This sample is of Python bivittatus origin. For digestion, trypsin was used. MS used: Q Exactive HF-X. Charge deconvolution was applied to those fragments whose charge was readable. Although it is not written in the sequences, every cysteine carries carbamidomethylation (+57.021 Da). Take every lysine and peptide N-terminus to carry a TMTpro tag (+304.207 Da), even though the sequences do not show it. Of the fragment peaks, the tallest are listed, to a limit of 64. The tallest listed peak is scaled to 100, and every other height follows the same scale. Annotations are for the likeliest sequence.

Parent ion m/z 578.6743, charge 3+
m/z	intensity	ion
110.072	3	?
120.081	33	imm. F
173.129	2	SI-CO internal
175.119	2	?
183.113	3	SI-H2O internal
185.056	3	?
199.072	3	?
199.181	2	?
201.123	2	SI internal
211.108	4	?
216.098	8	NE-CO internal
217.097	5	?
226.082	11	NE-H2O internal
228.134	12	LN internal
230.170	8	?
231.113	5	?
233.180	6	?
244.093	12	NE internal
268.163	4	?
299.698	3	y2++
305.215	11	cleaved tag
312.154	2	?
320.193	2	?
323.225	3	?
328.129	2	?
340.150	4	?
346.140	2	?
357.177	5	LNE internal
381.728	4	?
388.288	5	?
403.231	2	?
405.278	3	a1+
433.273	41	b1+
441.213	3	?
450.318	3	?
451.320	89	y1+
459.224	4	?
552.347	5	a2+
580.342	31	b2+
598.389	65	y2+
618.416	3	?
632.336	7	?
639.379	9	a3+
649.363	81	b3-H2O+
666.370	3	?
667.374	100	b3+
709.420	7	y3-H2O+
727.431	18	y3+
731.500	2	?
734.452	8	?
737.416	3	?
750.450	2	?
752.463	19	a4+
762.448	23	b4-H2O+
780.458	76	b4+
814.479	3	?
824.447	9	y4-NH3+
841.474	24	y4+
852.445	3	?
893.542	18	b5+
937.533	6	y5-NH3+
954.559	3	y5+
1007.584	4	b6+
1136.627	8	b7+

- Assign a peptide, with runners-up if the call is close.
  1) QFSILNEFK [99%]

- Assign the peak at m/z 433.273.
  Peak m/z 433.273 -> b1+: the first residue (Q), charge 1+.

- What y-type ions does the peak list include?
  y1, y2, y3, y4 and y5.

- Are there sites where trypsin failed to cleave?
  Count: 0.